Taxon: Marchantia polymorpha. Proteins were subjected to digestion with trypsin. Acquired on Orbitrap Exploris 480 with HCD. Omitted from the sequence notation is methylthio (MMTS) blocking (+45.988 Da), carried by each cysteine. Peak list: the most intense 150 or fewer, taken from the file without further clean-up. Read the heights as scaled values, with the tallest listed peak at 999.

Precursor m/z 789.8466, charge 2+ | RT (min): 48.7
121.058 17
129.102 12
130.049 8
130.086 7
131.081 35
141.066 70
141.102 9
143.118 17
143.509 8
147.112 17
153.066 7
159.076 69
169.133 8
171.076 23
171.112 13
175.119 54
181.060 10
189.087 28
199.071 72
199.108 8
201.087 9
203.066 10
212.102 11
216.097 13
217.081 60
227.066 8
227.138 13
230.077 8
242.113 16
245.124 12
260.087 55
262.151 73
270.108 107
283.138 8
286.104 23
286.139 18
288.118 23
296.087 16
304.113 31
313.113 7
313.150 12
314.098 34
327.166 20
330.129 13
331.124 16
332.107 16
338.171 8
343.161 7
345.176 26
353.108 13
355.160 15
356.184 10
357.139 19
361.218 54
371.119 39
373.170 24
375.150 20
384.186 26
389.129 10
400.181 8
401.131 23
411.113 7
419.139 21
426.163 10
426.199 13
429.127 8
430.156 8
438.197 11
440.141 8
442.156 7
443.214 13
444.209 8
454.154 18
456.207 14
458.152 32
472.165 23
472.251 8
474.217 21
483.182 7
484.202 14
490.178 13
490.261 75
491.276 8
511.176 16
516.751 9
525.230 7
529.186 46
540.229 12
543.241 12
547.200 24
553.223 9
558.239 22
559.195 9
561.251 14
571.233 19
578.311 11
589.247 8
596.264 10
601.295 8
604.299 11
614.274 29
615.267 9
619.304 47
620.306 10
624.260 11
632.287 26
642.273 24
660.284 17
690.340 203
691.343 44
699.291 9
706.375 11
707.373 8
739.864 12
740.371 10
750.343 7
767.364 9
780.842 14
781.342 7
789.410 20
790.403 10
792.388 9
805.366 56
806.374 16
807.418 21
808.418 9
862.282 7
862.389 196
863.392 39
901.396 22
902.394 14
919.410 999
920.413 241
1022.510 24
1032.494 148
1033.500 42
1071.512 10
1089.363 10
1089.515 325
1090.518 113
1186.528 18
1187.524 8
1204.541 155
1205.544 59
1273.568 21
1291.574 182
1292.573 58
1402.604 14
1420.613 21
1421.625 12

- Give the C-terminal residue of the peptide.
  Arginine, R.

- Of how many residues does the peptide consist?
  Peptide length = 16 residues.

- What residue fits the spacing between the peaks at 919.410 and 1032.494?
  A residue mass of 113.084, that of leucine or isoleucine (L/I), matches the observed gap of 113.084.

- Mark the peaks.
  m/z 175.119: y(1) +R
m/z 262.151: y(2) +S
m/z 361.218: y(3) +V
m/z 490.261: y(4) +E
m/z 619.304: y(5) +E
m/z 690.340: y(6) +A
m/z 805.366: y(7) +D
m/z 862.389: y(8) +G
m/z 919.410: y(9) +G
m/z 1032.494: y(10) +L
m/z 516.751: y(10)^2
m/z 1089.515: y(11) +G
m/z 1204.541: y(12) +D
m/z 1291.574: y(13) +S
m/z 1420.613: y(14) +E
m/z 159.076: b(2) +AS
m/z 288.118: b(3) +E
m/z 375.150: b(4) +S
m/z 490.178: b(5) +D
m/z 547.200: b(6) +G
m/z 660.284: b(7) +L
m/z 245.124: y(2)-17
m/z 472.251: y(4)-18
m/z 601.295: y(5)-18
m/z 901.396: y(9)-18
m/z 1071.512: y(11)-18
m/z 1186.528: y(12)-18
m/z 1273.568: y(13)-18
m/z 1402.604: y(14)-18
m/z 141.066: b(2)-18
m/z 270.108: b(3)-18
m/z 357.139: b(4)-18
m/z 472.165: b(5)-18
m/z 529.186: b(6)-18
m/z 642.273: b(7)-18
m/z 699.291: b(8)-18
m/z 131.081: a(2)
m/z 632.287: a(7)
m/z 780.842: parent-18^2
m/z 143.118: int. GL-28
m/z 171.112: int. GL
m/z 189.087: int. SE-28
m/z 199.071: int. SE-18
m/z 201.087: int. AE
m/z 203.066: int. SD
m/z 217.081: int. SE
m/z 230.077: int. GGD
m/z 260.087: int. SDG
m/z 286.104: int. SES-18
m/z 286.139: int. DGL
m/z 304.113: int. SES
m/z 314.098: int. ESD-18
m/z 330.129: int. AEE
m/z 332.107: int. ESD
m/z 343.161: int. DGLG
m/z 373.170: int. SDGL
m/z 389.129: int. ESDG
m/z 419.139: int. SESD
m/z 620.306: y(5)+i
m/z 691.343: y(6)+i
m/z 781.342: parent-18^2+i
m/z 806.374: y(7)+i
m/z 863.392: y(8)+i
m/z 902.394: y(9)-18+i
m/z 920.413: y(9)+i
m/z 1033.500: y(10)+i
m/z 1090.518: y(11)+i
m/z 1187.524: y(12)-18+i
m/z 1205.544: y(12)+i
m/z 1292.573: y(13)+i
m/z 1421.625: y(14)+i

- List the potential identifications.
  {"ASESDGLGGDAEEVSR": "almost certain, 99%"}